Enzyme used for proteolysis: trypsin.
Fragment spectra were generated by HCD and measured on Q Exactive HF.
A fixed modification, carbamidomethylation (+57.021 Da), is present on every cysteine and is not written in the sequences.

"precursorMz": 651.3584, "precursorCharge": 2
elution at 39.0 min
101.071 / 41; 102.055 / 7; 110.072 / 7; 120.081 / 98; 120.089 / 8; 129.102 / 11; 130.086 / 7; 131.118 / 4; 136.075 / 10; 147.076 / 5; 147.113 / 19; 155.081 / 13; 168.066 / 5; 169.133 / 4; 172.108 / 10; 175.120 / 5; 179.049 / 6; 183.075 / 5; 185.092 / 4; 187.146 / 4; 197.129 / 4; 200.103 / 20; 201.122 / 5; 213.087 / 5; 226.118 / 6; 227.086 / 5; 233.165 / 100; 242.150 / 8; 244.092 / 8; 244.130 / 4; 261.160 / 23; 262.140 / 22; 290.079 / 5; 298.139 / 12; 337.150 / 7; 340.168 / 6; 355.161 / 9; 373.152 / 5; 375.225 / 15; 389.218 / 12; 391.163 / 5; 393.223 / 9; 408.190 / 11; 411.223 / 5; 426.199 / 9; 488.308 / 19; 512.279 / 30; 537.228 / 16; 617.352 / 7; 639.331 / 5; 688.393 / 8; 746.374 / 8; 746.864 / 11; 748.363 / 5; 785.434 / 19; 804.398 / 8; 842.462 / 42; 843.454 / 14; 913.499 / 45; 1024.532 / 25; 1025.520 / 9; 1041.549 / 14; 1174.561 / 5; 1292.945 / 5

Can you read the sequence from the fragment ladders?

The precursor, m/z 651.3584 with charge state 2+, has neutral mass 1300.702 Da.

y series from the C-terminal end, starting value H2O + H+ (19.018):
y1 147.113: +128.095 = K
y2 262.140: +115.027 = D
y3 375.225: +113.085 = L/I
y4 488.308: +113.083 = L/I
y5 617.352: +129.044 = E
y6 688.393: +71.041 = A
y7 785.434: +97.041 = P
y8 842.462: +57.028 = G
y9 913.499: +71.037 = A
y10 1041.549: +128.050 = Q
From the final y ion to the full peptide (MH+): 260.16 = perhaps F + L/I (order unknown)

Take a proton (1.007) as the start and read the b series from the N-terminus:
b2 261.160: +260.153 = perhaps F + L/I (order unknown)
b3 389.218: +128.058 = Q

What the steps support is {260.153}QAGPAELLDK; they leave the rest open. Any L could be I.

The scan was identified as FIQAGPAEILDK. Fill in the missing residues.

- FI: calculated 260.152, observed 260.153
The whole peptide comes to 1300.703 Da, against 1300.702 measured.

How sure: 0.99
Fragment annotation:
y(1)	147.113
y(2)	262.140
y(3)	375.225
y(4)	488.308
y(5)	617.352
y(6)	688.393
y(7)	785.434
y(7)²⁺	393.223
y(8)	842.462
y(9)	913.499
y(10)	1041.549
b(2)	261.160
b(3)	389.218
y(1)-H2O	129.102
y(1)-NH3	130.086
y(2)-H2O	244.130
y(10)-NH3	1024.532
y(10)-H2O²⁺	512.279
a(2)	233.165
GP internal	155.081
QA-CO internal	172.108
QA internal	200.103
AGP internal	226.118
IQ internal	242.150
PAE internal	298.139
GPAE internal	355.161
PAEI internal	411.223
PAEILD internal	639.331
imm. Q	101.071
imm. E	102.055
imm. F	120.081